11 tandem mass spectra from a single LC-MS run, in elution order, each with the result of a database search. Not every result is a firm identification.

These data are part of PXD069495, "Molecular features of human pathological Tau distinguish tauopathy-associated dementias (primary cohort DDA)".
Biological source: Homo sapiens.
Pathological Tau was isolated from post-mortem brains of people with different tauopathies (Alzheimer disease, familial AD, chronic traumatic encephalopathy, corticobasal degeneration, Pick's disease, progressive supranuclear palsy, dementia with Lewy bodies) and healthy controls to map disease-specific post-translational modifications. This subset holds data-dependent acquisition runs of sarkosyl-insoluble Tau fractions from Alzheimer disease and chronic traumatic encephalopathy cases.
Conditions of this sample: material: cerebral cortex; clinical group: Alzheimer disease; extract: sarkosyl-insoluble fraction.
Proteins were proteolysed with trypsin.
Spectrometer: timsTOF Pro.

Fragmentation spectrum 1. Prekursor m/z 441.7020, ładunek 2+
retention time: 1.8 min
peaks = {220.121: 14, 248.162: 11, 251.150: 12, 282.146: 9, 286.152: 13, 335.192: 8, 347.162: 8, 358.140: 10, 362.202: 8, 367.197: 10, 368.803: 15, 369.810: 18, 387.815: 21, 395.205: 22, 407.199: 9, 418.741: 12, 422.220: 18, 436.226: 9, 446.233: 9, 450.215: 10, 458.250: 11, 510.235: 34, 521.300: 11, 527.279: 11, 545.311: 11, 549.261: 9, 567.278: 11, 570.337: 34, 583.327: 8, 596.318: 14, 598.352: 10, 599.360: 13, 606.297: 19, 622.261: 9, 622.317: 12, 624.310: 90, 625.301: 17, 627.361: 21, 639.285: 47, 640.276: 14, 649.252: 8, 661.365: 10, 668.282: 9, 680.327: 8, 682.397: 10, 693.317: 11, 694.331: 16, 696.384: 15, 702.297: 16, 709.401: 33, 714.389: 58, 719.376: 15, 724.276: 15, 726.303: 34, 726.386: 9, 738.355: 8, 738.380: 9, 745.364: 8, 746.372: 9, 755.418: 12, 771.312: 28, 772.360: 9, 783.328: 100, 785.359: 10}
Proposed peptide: VGSEDYGR (0.99)
Ion assignments: 395.205 [y3], 510.235 [y4], 639.285 [y5], 726.303 [y6], 783.328 [y7]

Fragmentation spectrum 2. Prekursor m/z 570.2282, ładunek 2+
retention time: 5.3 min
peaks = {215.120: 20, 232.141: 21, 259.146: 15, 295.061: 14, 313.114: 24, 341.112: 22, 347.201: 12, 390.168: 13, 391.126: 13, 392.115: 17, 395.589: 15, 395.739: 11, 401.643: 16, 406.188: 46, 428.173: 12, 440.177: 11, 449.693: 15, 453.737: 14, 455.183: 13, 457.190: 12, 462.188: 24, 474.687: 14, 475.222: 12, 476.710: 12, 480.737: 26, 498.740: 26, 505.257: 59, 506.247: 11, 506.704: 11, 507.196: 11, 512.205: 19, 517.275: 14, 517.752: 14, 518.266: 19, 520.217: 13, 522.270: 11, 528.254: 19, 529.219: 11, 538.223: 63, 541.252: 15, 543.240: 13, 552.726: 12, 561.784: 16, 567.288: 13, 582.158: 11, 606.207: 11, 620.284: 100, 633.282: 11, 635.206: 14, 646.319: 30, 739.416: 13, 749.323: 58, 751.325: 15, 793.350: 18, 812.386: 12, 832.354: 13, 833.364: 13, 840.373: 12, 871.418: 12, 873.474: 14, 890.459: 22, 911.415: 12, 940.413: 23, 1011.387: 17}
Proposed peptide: GADM[+15.9949]EDVC[+71.0371]GR (0.99)
Ion assignments: 232.141 [y2], 391.126 [b4], 392.115 [int. DM[+15.9949]E], 406.188 [y3], 440.177 [y7-NH3^2], 505.257 [y4], 620.284 [y5], 635.206 [b6], 749.323 [y6], 1011.387 [y8]

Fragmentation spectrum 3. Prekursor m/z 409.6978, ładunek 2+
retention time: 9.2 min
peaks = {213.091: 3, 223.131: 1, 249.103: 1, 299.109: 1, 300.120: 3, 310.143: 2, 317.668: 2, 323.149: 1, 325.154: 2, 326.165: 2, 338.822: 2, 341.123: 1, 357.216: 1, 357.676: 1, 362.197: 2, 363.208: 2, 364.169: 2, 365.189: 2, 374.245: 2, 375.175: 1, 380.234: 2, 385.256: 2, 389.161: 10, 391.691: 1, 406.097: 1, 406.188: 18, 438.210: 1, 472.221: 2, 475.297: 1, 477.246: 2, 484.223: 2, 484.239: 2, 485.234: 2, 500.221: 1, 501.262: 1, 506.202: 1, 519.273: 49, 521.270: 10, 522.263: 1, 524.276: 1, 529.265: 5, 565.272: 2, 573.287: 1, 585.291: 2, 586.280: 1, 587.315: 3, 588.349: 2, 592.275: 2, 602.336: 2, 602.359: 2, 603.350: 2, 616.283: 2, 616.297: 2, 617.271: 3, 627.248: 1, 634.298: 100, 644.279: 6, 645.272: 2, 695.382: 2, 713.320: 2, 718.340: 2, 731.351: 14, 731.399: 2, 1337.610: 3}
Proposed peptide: SPDLC[+71.0371]GR (0.99)
Ion assignments: 300.120 [b3], 389.161 [y3-NH3], 406.188 [y3], 500.221 [int. PDLC[+71.0371]], 501.262 [y4-H2O], 519.273 [y4], 616.283 [y5-H2O], 617.271 [y5-NH3], 634.298 [y5], 644.279 [b6], 731.351 [y6]

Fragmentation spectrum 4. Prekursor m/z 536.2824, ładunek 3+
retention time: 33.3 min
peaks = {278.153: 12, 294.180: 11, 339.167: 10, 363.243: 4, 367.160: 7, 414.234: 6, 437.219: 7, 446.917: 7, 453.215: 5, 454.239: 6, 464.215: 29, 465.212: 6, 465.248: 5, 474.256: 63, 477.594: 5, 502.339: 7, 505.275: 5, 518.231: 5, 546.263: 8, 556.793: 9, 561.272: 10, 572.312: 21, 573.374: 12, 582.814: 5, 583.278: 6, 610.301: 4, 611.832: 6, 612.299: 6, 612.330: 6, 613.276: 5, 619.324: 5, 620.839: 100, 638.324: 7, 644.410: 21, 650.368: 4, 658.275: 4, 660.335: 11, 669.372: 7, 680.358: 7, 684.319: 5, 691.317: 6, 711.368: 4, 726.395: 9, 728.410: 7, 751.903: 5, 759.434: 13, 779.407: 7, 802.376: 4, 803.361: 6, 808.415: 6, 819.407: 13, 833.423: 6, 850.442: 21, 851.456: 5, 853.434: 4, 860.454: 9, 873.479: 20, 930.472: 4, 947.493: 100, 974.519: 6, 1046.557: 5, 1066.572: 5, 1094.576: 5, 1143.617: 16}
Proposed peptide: DAT[-18.0106]PPPVPAERPSYK (0.55) / D[-18.0106]ATPPPVPAERPSYK (0.35)
Ion assignments (top candidate): 278.153 [int. T[-18.0106]PP], 294.180 [int. PPV], 339.167 [a4], 367.160 [b4], 454.239 [int. PAER], 464.215 [b5], 465.248 [y8-H2O^2], 474.256 [y8^2], 561.272 [b6], 572.312 [y10^2], 611.832 [y11-H2O^2], 612.330 [y11-NH3^2], 620.839 [y11^2], 638.324 [int. PAERPS], 650.368 [y5], 660.335 [b7], 669.372 [y12^2], 779.407 [y6], 833.423 [y7-NH3], 850.442 [y7], 930.472 [y8-NH3], 947.493 [y8], 1046.557 [y9], 1143.617 [y10]

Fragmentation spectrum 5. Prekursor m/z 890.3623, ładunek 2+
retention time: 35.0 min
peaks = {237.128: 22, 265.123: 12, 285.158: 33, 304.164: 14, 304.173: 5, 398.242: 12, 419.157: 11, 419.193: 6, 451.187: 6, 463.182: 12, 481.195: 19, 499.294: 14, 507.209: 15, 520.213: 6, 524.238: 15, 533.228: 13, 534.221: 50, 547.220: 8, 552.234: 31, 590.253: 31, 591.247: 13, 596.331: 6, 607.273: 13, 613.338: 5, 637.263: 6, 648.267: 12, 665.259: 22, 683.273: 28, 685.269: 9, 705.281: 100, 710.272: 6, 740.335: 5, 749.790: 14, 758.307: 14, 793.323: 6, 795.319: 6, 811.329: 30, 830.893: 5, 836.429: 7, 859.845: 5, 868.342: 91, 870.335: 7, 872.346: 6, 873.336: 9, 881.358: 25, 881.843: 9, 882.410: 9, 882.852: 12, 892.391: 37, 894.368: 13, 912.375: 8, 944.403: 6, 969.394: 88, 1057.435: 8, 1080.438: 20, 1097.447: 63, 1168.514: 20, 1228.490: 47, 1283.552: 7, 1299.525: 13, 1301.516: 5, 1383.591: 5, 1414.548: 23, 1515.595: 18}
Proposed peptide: TYTDAMQTYN[+0.9840]GNDER (0.98)
Ion assignments: 237.128 [a2], 265.123 [b2], 304.164 [y2], 419.157 [int. TDAM], 419.193 [y3], 463.182 [b4-H2O], 481.195 [b4], 524.238 [a5], 533.228 [y4], 534.221 [b5-H2O], 552.234 [b5], 590.253 [y5], 665.259 [b6-H2O], 683.273 [b6], 705.281 [y6], 749.790 [y13-NH3^2], 758.307 [y13^2], 793.323 [b7-H2O], 811.329 [b7], 868.342 [y7], 881.358 [p-H2O^2], 881.843 [p-NH3^2], 894.368 [b8-H2O], 912.375 [b8], 969.394 [y8], 1057.435 [b9-H2O], 1080.438 [y9-NH3], 1097.447 [y9], 1228.490 [y10], 1299.525 [y11], 1414.548 [y12], 1515.595 [y13]

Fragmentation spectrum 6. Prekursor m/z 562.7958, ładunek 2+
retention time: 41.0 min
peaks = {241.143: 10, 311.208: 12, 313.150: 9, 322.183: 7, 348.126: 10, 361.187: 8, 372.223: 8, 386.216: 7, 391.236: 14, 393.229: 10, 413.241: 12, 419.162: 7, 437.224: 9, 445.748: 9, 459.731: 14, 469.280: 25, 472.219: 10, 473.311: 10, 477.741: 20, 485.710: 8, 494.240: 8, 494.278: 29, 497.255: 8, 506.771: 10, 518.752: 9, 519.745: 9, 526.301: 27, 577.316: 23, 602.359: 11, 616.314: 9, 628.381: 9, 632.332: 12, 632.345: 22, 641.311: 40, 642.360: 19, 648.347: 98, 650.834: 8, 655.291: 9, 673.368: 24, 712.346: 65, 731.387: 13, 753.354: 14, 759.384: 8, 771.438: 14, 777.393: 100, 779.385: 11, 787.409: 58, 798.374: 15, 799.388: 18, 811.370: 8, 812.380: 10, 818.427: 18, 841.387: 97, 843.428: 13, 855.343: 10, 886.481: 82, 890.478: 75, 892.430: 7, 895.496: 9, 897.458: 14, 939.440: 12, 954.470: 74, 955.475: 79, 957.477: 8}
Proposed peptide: AVLEAM[+15.9949]TAFR (0.99)
Ion assignments: 322.183 [y2], 348.126 [int. EAM[+15.9949]], 393.229 [y3], 413.241 [b4], 477.741 [y8^2], 494.278 [y4], 518.752 [y9-NH3^2], 641.311 [y5], 648.347 [y6-CH4SO], 712.346 [y6], 777.393 [y7-CH4SO], 841.387 [y7], 890.478 [y8-CH4SO], 954.470 [y8], 955.475 [y8 M+1]

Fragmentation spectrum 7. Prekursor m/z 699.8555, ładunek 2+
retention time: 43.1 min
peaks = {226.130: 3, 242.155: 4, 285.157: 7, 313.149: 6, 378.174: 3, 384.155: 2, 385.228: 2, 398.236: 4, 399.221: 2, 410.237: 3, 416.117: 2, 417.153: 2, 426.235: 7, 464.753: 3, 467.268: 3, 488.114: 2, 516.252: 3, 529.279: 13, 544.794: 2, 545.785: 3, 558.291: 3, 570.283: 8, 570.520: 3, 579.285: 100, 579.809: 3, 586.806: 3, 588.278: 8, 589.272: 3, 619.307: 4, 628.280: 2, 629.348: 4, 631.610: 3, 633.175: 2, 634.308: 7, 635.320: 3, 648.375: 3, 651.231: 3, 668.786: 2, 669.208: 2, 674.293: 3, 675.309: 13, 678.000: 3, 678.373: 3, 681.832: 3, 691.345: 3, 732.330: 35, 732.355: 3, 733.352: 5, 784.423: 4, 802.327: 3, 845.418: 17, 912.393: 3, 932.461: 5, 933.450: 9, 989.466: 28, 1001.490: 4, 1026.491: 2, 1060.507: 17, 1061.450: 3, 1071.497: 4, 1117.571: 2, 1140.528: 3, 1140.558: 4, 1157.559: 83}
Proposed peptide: LQPAGSLGSYSYR (0.99)
Ion assignments: 313.149 [int. PAGS], 410.237 [b4], 426.235 [int. PAGSL], 467.268 [b5], 570.283 [y11-H2O^2], 579.285 [y11^2], 588.278 [y4], 634.308 [y12-H2O^2], 675.309 [y5], 691.345 [p-NH3^2], 732.330 [y6], 845.418 [y7], 932.461 [y8], 989.466 [y9], 1060.507 [y10], 1140.528 [y11-NH3], 1157.559 [y11]

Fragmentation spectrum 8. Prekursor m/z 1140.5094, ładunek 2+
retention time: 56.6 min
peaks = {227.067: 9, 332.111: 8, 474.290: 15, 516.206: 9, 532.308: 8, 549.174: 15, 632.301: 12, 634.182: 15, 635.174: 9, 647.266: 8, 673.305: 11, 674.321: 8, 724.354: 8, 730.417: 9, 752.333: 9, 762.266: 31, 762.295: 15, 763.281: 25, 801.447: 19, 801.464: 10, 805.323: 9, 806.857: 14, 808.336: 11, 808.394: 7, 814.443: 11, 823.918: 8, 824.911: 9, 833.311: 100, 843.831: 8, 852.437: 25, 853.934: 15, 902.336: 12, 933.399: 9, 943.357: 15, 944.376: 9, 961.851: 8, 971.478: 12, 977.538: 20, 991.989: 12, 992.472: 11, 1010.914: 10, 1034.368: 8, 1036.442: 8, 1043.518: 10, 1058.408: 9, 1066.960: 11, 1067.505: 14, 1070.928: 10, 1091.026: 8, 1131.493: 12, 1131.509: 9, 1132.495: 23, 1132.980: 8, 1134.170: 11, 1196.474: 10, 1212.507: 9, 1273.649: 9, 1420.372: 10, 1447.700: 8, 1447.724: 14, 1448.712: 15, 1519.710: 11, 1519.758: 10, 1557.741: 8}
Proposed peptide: FC[+47.9847]DYGKAPGAEEYAQQDVLK (0.85) / other (0.15)
Ion assignments: 474.290 [y4], 634.182 [b5], 647.266 [int. PGAEEY], 724.354 [y13^2], 730.417 [y6], 762.266 [b6], 801.447 [y7], 823.918 [y15^2], 833.311 [b7], 852.437 [y16^2], 1010.914 [b18^2], 1058.408 [b10], 1066.960 [y19^2], 1131.509 [p-H2O^2], 1447.700 [y13]

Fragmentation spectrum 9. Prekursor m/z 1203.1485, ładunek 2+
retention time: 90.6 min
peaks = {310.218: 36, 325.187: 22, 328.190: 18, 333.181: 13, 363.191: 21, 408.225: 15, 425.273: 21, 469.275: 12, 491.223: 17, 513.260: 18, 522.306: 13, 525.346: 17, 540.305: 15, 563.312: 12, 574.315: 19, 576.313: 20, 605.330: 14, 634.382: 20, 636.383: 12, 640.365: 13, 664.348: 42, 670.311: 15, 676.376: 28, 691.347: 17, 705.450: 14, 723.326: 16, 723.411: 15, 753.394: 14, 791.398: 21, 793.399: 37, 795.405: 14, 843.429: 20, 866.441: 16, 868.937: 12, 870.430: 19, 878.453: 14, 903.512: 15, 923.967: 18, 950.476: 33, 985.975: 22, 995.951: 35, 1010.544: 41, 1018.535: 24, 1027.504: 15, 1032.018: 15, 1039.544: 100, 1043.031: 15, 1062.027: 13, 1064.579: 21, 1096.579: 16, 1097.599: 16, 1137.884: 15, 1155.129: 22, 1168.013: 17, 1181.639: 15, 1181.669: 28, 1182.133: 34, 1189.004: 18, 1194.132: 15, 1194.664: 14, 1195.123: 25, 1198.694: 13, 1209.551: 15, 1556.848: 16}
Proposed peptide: ITIPVQTFSNLQIR[+0.9840]ETSLDTK (0.40) / other (0.60)
Ion assignments: 310.218 [b3-H2O], 325.187 [int. PVQ], 363.191 [y3], 425.273 [b4], 469.275 [int. NLQI], 563.312 [y5], 634.382 [b6-H2O], 664.348 [y6], 753.394 [y13^2], 793.399 [y7], 868.937 [y15-NH3^2], 950.476 [y8], 1039.544 [y18^2], 1194.132 [p-H2O^2]

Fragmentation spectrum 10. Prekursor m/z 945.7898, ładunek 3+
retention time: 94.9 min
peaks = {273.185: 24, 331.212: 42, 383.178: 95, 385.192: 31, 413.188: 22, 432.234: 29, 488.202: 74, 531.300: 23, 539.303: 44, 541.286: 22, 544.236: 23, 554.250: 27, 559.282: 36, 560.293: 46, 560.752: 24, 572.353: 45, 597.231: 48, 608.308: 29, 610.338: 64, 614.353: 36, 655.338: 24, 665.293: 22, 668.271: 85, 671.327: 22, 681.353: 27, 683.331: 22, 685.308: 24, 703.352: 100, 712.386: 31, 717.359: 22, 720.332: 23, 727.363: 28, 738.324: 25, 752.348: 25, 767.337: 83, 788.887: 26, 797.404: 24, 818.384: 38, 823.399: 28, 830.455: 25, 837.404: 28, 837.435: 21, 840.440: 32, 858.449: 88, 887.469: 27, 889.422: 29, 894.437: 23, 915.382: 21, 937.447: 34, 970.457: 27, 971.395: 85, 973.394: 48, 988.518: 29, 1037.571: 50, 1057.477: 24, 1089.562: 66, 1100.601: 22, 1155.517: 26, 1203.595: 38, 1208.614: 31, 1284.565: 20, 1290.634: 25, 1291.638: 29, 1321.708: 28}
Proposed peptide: WLPAAATFPVQDPASGAALGM[+15.9949]VADC[+47.9847]GVR (0.40) / other (0.60)
Ion assignments: 331.212 [y3], 539.303 [b5], 597.231 [y5], 608.308 [int. PVQDPA], 610.338 [b6], 668.271 [y6], 767.337 [y7], 830.455 [a8], 840.440 [b8-H2O], 858.449 [b8], 971.395 [y9], 1155.517 [y11]

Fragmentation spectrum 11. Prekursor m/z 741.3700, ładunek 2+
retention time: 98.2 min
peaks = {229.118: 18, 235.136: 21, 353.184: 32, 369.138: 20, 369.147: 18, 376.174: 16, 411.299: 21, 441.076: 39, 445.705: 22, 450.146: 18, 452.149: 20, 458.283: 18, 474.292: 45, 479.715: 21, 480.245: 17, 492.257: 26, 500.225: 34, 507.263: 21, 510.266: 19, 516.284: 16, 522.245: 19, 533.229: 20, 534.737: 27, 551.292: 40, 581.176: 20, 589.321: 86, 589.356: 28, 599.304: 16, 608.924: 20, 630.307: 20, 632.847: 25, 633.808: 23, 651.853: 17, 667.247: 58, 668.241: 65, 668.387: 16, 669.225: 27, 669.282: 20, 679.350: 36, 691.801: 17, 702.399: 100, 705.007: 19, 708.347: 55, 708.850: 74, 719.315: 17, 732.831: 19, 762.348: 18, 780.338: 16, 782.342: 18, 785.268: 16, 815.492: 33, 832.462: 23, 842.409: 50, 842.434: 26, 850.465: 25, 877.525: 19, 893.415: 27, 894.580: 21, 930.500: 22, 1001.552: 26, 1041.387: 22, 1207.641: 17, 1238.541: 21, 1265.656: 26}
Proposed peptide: LIC[+47.9847]C[+71.0371]DILDVLDK (0.40) / other (0.60)
Ion assignments: 441.076 [int. C[+47.9847]C[+71.0371]D], 474.292 [y4], 589.321 [y5], 667.247 [b5], 702.399 [y6], 780.338 [b6], 815.492 [y7], 893.415 [b7], 930.500 [y8], 1238.541 [y10-NH3]